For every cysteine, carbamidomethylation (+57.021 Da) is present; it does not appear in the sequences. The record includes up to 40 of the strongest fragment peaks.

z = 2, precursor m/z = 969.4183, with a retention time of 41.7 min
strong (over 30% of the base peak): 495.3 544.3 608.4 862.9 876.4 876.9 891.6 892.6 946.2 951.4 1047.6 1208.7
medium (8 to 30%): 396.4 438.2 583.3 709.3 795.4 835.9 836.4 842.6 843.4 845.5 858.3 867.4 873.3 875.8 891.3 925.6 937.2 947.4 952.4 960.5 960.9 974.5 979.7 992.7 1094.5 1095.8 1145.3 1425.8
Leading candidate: ADPDDTDDTTPADIGPGHK (confidence 90%)
Chemical formula: C79H120N22O35 | Calculated monoisotopic mass: 1936.8286 Da | Precursor error: -3.4 ppm | Intensity explained: 42% | From protein: Clusterin-associated protein 1 (AB1Y20_018141, A0AB34JN67) | Location: 113-131 | Measured neutral mass: 1936.822 Da | Stretches of unproven order: A1-D2, P3-D7, P11-D13, P16-K19
Peak assignments: 876.4 is y17++, 891.6 is y9, 608.4 is y6, 946.2 is b9, 495.3 is y5, 1047.6 is b10, 1208.7 is y12, 947.4 is b9 isotope, 845.5 is b8, 438.2 is y4, 1425.8 is b14-H2O, 960.5 is prec-H2O++, 992.7 is y10, 974.5 is y10-H2O

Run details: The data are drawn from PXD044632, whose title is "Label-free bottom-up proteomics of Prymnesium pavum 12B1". The origin of the sample is Prymnesium parvum. The sample: strain: 12B1; material: lyophilized cell pellet; extract: tryptic peptides (urea/SDS lysate). Digestion was done with trypsin. MS instrument: Orbitrap Fusion | fragmentation: CID. Fragment masses are of low resolution, good to about 0.5 m/z.